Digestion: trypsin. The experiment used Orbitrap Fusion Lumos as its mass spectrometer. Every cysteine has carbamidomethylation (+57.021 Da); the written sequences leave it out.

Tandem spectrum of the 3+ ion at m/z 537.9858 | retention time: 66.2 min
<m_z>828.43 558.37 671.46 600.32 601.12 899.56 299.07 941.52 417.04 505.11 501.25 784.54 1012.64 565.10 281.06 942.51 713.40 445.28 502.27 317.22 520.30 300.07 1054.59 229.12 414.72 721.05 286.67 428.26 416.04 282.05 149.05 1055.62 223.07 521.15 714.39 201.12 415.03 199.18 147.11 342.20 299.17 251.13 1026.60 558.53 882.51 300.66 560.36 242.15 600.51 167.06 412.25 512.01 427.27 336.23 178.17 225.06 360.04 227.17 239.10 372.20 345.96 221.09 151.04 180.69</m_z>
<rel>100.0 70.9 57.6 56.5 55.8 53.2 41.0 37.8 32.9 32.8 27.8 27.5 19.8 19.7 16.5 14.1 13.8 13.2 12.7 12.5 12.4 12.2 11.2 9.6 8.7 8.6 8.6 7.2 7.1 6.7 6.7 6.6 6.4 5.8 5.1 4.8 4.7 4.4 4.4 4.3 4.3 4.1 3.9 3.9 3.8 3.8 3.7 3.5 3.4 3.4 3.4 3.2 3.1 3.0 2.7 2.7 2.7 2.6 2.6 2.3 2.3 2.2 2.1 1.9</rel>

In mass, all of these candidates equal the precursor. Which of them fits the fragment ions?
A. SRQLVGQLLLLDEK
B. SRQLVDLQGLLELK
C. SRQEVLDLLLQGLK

Option C: SRQEVLDLLLQGLK. b and y ion matches: 3 for A, 2 for B and 19 for C.

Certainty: firm
Explained peaks: 147.11 -> y_1, 229.12 -> int EV, 242.15 -> int LQ, 251.13 -> b_4 2+, 299.17 -> int LQG, 300.66 -> b_5 2+, 317.22 -> y_3, 336.23 -> y_6 2+, 342.20 -> int EVL, 372.20 -> b_3, 414.72 -> b_7 2+, 427.27 -> y_4-H2O, 428.26 -> y_4-NH3, 445.28 -> y_4, 501.25 -> b_4, 558.37 -> y_5, 600.32 -> b_5, 671.46 -> y_6, 713.40 -> b_6, 784.54 -> y_7, 828.43 -> b_7, 899.56 -> y_8, 941.52 -> b_8, 1012.64 -> y_9, 1054.59 -> b_9